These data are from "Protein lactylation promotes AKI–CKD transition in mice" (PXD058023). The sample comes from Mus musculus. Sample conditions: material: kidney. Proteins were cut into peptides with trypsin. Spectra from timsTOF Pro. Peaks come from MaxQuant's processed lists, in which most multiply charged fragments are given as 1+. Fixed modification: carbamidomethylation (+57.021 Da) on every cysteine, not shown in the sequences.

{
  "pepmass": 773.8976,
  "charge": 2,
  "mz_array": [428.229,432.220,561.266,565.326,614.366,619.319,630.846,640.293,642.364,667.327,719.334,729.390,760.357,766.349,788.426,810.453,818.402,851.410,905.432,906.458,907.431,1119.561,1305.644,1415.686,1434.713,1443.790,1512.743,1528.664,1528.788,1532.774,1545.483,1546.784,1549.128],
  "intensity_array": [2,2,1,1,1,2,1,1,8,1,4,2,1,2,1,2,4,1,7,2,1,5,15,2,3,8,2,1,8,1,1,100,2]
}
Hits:
1) LQWK(hib)SVSAEQER, 90%
Mods: hydroxyisobutyrylation on K4 | Formula: C67H107N19O23 | Precursor error: +1.2 ppm | Intensity explained: 78% | Cleavages seen: 7 of 11 | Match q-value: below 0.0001 | Protein: TBC1 domain family member 17 (Tbc1d17, Q8BYH7) | Location: 352-363 | Measured neutral mass: 1545.781 Da
Labelled peaks: 1546.784 precursor | 1305.644 y10 | 642.364 b4 | 905.432 y8 | 1119.561 y9 | 719.334 y6 | 818.402 y7 | 810.453 b6-H2O | 432.220 y3 | 1415.686 y11-H2O | 428.229 b3 | 729.390 b5 | 561.266 y4 | 614.366 a4